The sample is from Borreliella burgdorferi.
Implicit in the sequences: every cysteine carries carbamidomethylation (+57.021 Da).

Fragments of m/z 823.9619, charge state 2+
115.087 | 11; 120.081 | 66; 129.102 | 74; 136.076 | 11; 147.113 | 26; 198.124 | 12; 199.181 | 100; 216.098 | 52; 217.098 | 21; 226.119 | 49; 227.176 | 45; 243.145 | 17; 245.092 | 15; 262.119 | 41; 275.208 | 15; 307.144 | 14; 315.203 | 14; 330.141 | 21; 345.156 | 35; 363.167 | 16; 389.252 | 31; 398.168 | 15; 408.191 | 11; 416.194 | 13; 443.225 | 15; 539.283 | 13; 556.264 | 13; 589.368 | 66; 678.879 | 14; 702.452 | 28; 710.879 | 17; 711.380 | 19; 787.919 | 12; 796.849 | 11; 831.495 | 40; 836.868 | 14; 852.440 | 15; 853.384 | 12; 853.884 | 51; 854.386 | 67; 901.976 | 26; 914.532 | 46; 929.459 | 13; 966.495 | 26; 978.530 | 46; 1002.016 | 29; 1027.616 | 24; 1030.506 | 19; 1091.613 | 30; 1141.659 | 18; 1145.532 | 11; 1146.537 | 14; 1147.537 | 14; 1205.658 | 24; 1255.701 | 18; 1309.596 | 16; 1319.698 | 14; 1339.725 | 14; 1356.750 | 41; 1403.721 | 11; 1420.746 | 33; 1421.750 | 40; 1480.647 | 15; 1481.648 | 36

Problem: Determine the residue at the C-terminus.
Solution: Lysine (K).

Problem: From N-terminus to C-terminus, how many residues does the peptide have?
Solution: Its length is 14 residues.

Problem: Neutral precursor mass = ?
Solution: 1645.909 Da, which is the difference m/z − 1.00728 multiplied by 2.

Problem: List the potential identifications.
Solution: LITNNLM[+15.9949]EISLNKK - almost certain

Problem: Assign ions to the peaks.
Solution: y1-H2O at 129.102, y1 at 147.113, a2 at 199.181, b2 at 227.176, y2 at 275.208, internal TNN at 330.141, y3 at 389.252, internal ITNN at 443.225, b5-NH3 at 539.283, y5 at 589.368, y12-CH4SO²⁺ at 678.879, y6 at 702.452, y12²⁺ at 710.879, y12²⁺+i at 711.380, y7 at 831.495, y8-CH4SO at 914.532, y8 at 978.530, y9-CH4SO at 1027.616, y9 at 1091.613, y10-CH4SO at 1141.659, y10 at 1205.658, y11-CH4SO at 1255.701, y11 at 1319.698, y12-CH4SO at 1356.750, y12-NH3 at 1403.721, y12 at 1420.746, y12+i at 1421.750

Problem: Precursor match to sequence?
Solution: Calc. m/z 823.9609, error +1.2 ppm.

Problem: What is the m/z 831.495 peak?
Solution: Peak m/z 831.495 -> y7: the last 7 residues (EISLNKK), charge 1+.

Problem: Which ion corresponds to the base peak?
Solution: For m/z 199.181, the assignment is a2: the first 2 residues (LI), charge 1+, minus CO.

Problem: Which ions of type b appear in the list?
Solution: b2.